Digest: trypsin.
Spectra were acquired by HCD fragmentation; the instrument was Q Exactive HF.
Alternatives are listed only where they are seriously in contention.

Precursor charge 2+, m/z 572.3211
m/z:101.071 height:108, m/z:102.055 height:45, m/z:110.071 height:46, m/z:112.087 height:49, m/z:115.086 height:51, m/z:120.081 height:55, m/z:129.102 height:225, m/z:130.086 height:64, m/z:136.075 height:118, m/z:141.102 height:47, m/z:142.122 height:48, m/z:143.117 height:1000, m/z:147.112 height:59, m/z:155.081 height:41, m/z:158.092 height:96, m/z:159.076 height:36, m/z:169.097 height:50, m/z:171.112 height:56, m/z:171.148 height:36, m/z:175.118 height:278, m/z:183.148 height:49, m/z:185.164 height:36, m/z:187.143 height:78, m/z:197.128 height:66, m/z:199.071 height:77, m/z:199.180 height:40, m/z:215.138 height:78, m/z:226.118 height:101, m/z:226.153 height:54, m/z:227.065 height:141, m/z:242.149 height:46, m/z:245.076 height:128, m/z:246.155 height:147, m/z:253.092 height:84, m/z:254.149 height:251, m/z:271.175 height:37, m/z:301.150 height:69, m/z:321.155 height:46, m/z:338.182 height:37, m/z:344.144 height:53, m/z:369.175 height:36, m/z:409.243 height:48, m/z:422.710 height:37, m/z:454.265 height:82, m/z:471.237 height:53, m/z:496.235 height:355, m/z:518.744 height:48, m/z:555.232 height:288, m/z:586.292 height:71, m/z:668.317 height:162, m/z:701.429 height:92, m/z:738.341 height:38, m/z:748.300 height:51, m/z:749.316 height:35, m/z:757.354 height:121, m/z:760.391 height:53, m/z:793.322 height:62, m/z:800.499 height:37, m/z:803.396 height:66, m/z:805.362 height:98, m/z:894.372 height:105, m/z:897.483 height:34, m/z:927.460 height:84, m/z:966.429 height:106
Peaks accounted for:
mz,ion
102.055,a1
129.102,y1-18
130.086,y1-17
147.112,y1
227.065,b2-18
245.076,b2
344.144,b3
496.235,b5-18
701.429,y7
800.499,y8
Peptide matches:
1. EDVVAAVANKK (confidence 90%)
PTMs: none | Chemical formula: C49H86N14O17 | Share of listed intensity explained: 19% | Observed mass: 1142.628 Da | Order not fixed by the main ion series: E1-D2, A5-K10